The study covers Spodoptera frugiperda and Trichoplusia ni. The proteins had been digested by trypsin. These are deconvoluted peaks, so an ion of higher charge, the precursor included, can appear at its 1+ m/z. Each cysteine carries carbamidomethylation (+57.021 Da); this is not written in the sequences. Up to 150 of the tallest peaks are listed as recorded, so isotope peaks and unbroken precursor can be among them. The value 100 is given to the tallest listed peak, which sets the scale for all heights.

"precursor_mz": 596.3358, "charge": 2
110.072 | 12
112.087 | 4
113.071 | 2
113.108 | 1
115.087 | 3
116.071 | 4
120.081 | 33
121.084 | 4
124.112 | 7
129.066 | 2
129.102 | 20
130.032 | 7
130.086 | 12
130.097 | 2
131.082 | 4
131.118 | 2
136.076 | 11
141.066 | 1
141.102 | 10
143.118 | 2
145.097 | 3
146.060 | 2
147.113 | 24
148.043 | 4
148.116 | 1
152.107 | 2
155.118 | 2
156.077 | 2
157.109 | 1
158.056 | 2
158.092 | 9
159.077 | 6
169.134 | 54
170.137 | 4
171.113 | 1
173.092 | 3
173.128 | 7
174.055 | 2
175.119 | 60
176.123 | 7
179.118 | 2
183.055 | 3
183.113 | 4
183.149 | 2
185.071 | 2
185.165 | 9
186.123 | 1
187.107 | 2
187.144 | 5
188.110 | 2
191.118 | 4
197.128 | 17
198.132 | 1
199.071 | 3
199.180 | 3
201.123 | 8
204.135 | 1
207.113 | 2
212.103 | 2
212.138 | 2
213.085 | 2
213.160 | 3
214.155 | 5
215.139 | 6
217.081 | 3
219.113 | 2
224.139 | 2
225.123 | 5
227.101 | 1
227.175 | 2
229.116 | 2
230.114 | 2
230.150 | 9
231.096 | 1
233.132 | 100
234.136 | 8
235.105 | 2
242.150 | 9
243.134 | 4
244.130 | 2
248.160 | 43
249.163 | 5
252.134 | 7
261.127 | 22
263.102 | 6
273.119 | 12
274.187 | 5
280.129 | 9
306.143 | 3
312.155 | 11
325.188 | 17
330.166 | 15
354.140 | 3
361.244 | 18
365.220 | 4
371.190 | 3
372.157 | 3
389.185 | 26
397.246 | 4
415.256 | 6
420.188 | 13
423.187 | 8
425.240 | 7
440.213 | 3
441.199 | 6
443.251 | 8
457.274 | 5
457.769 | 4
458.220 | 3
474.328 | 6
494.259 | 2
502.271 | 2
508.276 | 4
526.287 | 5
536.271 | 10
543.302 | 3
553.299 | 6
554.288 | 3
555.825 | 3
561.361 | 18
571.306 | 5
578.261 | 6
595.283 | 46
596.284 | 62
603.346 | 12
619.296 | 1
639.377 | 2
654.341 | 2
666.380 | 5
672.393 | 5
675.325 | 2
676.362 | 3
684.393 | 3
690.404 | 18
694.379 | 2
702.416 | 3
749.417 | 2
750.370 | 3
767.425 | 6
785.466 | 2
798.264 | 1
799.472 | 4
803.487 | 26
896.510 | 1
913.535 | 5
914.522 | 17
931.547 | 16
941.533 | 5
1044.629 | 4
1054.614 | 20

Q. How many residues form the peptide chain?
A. The peptide has 10 residues.

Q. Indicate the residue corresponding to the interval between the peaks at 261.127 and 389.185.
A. The observed gap, 128.058, agrees with the residue mass of glutamine (Q), 128.059.

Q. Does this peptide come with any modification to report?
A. Yes, report oxidation on M1.

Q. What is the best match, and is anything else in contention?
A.
#1 M[Oxidation]LQLESLITK, 99%

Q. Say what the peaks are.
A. 129.10 is y1-H2O; 130.09 is y1-NH3; 147.11 is y1; 148.12 is y1 M+1; 197.13 is b2-CH4SO; 198.13 is b2-CH4SO M+1; 230.15 is y2-H2O; 233.13 is a2; 234.14 is a2 M+1; 248.16 is y2; 249.16 is y2 M+1; 261.13 is b2; 312.16 is int(LES-H2O); 325.19 is b3-CH4SO; 330.17 is int(LES); 361.24 is y3; 371.19 is int(QLE); 372.16 is b3-NH3; 389.19 is b3; 415.26 is int(SLIT); 443.25 is int(LESL); 457.27 is y8-H2O^2+; 474.33 is y4; 502.27 is b4; 561.36 is y5; 654.34 is b6-CH4SO; 672.39 is y6-H2O; 690.40 is y6; 767.43 is b7-CH4SO; 803.49 is y7; 913.54 is y8-H2O; 914.52 is y8-NH3; 931.55 is y8; 1044.63 is y9

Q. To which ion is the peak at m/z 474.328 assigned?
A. Ion: y4. m/z: 474.328. Corresponds to the last 4 residues (LITK), charge 1+.

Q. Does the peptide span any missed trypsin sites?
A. None present.

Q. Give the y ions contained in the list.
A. y1, y2, y3, y4, y5, y6, y7, y8 and y9.

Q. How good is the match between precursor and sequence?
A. The m/z should be 596.3363 in theory, so the error is -0.9 ppm.